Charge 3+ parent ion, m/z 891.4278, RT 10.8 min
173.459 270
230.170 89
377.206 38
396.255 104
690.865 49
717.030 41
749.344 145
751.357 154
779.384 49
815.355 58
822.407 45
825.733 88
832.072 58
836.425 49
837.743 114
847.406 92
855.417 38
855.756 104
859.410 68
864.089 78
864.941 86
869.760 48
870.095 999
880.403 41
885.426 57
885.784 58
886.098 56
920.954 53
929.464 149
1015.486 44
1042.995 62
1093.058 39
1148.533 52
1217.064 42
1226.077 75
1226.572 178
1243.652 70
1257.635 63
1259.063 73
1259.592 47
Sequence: [TMT6plex]-M[Oxidation]HEGDEGPGHHHK[TMT6plex]PGLGEGTP plus a sodium ion in place of a proton (+21.982 Da), site not determined
Est. probability: 40%
Observed mass: 2671.262 Da
Peak assignments: 230.170 -> tag ion | 377.206 -> b1 | 690.865 -> y11(2+) | 749.344 -> y8 | 751.357 -> b5-64 | 779.384 -> y13-17(2+) | 815.355 -> b5 | 836.425 -> y14(2+) | 864.941 -> y15(2+) | 870.095 -> prec-64(3+) | 880.403 -> b6-64 | 885.426 -> prec-18(3+) | 920.954 -> y16-17(2+) | 929.464 -> y16(2+) | 1015.486 -> y18(2+) | 1148.533 -> y20(2+) | 1243.652 -> y10

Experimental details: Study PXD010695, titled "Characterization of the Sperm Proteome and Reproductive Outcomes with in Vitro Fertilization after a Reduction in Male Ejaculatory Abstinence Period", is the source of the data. The sample originates from Homo sapiens. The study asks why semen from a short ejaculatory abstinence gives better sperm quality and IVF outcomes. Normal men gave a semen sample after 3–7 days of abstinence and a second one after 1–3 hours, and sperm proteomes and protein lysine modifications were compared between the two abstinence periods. Experimental condition: material: sperm from semen; clinical group: normal. Enzyme: trypsin. The mass spectrometer used was Orbitrap Fusion, with HCD as the fragmentation method.